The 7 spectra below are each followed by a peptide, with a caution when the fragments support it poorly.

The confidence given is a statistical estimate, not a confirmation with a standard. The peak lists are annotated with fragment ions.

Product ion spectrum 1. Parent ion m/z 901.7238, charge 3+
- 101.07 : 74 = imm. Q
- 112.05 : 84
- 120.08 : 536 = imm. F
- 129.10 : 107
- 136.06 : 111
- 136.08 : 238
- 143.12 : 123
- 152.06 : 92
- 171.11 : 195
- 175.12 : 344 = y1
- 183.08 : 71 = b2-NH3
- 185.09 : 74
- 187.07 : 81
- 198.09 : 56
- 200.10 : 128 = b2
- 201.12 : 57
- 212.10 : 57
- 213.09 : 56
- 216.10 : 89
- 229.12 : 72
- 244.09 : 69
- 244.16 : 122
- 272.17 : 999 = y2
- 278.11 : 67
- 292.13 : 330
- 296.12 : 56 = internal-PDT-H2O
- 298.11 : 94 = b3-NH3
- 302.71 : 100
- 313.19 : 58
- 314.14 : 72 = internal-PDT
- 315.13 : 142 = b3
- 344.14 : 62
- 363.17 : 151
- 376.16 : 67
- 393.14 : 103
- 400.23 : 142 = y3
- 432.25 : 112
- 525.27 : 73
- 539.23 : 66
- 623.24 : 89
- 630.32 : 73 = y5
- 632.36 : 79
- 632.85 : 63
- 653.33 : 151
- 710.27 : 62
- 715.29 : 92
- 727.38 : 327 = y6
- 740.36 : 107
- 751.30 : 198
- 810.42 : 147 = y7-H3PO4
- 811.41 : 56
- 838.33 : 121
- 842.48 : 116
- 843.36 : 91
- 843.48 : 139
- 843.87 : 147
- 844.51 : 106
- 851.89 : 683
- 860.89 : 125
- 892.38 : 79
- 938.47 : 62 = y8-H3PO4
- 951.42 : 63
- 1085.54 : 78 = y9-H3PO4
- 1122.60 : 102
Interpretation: AQDPDTTM(ox)EGESQLFQT(ph)PTEQPR with an M+1 precursor (confidence 80%); else something unlisted (confidence 20%)

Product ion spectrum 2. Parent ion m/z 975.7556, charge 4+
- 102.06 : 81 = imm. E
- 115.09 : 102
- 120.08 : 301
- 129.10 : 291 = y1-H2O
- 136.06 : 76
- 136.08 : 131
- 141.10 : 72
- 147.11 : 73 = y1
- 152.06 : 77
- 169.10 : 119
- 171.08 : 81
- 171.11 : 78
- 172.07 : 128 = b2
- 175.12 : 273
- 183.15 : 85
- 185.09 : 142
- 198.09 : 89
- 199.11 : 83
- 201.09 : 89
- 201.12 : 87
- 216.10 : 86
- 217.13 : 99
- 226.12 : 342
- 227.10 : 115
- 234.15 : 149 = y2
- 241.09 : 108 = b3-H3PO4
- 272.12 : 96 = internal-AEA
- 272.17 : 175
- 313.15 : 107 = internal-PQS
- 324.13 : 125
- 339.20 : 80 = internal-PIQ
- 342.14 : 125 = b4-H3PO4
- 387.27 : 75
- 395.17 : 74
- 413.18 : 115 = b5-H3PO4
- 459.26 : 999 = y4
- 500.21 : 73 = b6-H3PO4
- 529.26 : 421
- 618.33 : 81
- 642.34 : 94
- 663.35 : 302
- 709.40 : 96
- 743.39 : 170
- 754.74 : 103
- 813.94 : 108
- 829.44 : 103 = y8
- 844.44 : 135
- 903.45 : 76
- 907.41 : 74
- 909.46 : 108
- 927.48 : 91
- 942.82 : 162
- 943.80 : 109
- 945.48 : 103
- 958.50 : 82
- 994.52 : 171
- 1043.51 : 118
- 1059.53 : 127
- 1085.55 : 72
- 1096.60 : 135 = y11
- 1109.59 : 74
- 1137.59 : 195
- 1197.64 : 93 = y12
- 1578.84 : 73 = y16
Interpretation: GNS(ph)TASTTLPIQQRPATATTNKPNGITPAVAEAVPQSK with an M+2 precursor (confidence 25%); else GNSTASTT(ph)LPIQQRPATATTNKPNGITPAVAEAVPQSK with an M+2 precursor (confidence 15%); else GNSTAS(ph)TTLPIQQRPATATTNKPNGITPAVAEAVPQSK with an M+2 precursor (confidence 10%); else GNSTASTTLPIQQRPAT(ph)ATTNKPNGITPAVAEAVPQSK with an M+2 precursor (confidence 10%); else something unlisted (confidence 40%)

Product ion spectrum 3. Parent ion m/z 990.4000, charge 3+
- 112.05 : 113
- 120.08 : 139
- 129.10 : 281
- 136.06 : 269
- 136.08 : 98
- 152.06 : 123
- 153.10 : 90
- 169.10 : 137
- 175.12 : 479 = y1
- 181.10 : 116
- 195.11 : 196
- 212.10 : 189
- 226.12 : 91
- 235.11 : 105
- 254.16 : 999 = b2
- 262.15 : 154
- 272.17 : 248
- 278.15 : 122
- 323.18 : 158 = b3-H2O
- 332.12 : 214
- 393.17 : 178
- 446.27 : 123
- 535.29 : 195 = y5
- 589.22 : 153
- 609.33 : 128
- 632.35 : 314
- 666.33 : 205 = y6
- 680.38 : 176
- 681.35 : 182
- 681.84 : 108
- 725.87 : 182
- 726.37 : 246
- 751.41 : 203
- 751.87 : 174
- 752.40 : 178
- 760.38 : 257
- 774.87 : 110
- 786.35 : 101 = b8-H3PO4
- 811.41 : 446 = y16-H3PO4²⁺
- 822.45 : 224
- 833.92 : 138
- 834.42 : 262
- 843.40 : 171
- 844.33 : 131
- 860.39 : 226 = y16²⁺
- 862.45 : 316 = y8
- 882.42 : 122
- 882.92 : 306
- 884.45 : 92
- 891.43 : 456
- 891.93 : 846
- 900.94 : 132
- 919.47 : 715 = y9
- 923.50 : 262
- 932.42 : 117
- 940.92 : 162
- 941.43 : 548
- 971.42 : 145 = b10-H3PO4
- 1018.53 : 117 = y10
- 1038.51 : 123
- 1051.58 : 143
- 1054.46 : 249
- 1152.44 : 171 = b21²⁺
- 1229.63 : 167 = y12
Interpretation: RPSGGS(ph)MMGQT(ph)PPES(ph)PNVGPVMGTTTR (confidence 40%); else RPS(ph)GGSMMGQT(ph)PPES(ph)PNVGPVMGTTTR (confidence 40%); else something unlisted (confidence 20%)

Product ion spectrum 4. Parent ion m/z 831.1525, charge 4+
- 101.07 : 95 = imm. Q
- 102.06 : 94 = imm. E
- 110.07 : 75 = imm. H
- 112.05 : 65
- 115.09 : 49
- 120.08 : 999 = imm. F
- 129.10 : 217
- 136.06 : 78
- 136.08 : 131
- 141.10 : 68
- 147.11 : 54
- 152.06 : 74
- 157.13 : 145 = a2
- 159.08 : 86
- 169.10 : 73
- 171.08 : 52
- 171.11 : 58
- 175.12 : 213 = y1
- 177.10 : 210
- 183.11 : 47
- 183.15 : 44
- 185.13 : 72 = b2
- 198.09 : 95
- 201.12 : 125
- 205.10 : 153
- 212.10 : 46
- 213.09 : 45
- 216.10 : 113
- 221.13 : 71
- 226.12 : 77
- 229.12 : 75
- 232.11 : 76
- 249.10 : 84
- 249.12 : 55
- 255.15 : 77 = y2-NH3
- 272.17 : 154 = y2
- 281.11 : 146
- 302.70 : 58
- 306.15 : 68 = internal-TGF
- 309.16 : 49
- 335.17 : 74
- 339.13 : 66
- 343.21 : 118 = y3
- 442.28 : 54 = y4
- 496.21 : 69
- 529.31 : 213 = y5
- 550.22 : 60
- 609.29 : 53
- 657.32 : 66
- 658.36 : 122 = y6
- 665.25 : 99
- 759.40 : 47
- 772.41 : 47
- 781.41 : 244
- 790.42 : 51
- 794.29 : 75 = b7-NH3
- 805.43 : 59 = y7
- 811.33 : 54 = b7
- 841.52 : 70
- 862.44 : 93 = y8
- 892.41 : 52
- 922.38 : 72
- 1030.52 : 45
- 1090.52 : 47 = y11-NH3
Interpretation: ALTET(ph)QSSLLGGENTPLHQGVGSTGFESVAPR with an M+1 precursor (confidence 25%); else ALT(ph)ETQSSLLGGENTPLHQGVGSTGFESVAPR with an M+1 precursor (confidence 20%); else ALTETQSSLLGGENT(ph)PLHQGVGSTGFESVAPR with an M+1 precursor (confidence 15%); else ALTETQS(ph)SLLGGENTPLHQGVGSTGFESVAPR with an M+1 precursor (confidence 15%); else something unlisted (confidence 25%)

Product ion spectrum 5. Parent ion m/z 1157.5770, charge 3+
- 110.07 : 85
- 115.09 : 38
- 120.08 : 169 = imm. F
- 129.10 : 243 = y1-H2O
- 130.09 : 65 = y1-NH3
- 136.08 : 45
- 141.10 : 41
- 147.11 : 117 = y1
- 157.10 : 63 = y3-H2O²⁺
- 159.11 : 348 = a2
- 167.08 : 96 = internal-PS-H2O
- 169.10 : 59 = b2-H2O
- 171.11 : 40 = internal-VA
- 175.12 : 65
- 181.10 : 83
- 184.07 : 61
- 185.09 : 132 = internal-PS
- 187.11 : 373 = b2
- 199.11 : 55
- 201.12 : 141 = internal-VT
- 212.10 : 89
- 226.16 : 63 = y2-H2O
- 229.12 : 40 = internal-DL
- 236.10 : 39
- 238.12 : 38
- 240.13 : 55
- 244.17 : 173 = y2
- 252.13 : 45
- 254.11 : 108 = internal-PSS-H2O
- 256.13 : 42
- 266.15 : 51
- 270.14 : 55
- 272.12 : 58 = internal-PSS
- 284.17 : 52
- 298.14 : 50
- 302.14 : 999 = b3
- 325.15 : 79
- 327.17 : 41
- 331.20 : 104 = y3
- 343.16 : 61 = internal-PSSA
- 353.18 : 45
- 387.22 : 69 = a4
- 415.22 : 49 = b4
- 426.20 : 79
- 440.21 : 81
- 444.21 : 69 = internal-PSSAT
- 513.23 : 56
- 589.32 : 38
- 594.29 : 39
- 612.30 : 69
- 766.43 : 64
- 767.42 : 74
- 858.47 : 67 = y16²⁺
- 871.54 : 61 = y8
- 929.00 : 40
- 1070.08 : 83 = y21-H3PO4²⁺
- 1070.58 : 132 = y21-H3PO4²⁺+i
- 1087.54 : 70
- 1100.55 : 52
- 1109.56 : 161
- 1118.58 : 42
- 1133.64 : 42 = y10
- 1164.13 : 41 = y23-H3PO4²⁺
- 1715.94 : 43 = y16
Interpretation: SVDLPSSATSVTSPSVAS(ph)PGSILDFDRTGLLSPK with an M+2 precursor (confidence 70%); else SVDLPSSATSVTSPS(ph)VASPGSILDFDRTGLLSPK with an M+2 precursor (confidence 15%); else something unlisted (confidence 15%)
Protein match: DUF4045 domain-containing protein (NCU00219, Q7RXK8)

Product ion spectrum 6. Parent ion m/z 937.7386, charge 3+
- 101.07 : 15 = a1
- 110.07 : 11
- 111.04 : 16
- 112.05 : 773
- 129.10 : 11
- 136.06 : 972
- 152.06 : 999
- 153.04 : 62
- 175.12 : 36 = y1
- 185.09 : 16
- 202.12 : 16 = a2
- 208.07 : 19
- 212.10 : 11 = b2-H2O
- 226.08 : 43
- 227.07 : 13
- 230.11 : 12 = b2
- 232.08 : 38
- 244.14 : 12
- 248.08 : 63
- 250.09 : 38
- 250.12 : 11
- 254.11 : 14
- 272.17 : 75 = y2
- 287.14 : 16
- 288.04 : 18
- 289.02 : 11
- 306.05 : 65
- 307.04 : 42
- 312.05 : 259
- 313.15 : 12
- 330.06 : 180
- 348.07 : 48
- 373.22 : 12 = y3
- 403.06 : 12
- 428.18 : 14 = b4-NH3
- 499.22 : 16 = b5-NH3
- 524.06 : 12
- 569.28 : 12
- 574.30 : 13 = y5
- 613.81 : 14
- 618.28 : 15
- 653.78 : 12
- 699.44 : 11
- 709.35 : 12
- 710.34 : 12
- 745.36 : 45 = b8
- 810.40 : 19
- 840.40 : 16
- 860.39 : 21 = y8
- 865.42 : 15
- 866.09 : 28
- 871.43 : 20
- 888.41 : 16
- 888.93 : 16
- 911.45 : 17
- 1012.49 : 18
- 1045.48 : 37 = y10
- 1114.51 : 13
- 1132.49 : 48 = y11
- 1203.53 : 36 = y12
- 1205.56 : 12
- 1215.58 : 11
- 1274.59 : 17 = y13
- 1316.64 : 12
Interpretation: QTSQAAASNPTS(ph)PSQAASGQDGNNSTPR with an M+1 precursor (confidence 45%); else QTSQAAAS(ph)NPTSPSQAASGQDGNNSTPR with an M+1 precursor (confidence 30%); else QTSQAAASNPT(ph)SPSQAASGQDGNNSTPR with an M+1 precursor (confidence 5%); else QTSQAAASNPTSPS(ph)QAASGQDGNNSTPR with an M+1 precursor (confidence 5%)
Protein match: Fungal specific transcription factor domain-containing protein (NCU01478, Q7RXV3)

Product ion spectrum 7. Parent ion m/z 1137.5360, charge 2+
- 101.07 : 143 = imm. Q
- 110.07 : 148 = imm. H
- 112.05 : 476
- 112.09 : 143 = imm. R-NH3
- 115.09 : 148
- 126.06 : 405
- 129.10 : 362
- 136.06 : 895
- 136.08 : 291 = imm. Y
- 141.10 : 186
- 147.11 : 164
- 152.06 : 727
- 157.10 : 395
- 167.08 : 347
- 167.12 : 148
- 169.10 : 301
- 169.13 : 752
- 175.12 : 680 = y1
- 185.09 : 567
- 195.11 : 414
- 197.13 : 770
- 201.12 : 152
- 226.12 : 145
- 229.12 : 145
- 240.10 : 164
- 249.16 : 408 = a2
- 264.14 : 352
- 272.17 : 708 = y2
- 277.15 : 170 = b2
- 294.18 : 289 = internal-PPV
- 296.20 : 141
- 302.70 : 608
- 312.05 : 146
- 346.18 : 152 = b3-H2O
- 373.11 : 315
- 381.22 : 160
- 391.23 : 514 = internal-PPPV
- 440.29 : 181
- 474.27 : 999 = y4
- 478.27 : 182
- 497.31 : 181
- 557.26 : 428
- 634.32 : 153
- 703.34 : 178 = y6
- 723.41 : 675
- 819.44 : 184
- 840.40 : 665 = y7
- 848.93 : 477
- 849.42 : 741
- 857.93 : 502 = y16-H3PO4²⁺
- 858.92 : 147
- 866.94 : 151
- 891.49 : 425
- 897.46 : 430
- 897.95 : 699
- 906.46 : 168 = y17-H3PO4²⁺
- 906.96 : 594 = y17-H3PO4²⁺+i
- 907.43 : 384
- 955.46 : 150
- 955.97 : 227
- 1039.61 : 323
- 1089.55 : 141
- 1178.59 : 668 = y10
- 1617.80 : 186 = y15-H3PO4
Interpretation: IYSPPPVSSS(ph)PQLHNDTTPR with an M+1 precursor (confidence 75%); else IYSPPPVS(ph)SSPQLHNDTTPR with an M+1 precursor (confidence 10%); else IYSPPPVSS(ph)SPQLHNDTTPR with an M+1 precursor (confidence 10%)
Protein match: Fso1 (so, Q7SDK1)

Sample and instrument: Biological source: Neurospora crassa. Proteins were subjected to digestion with trypsin. Run on Q Exactive.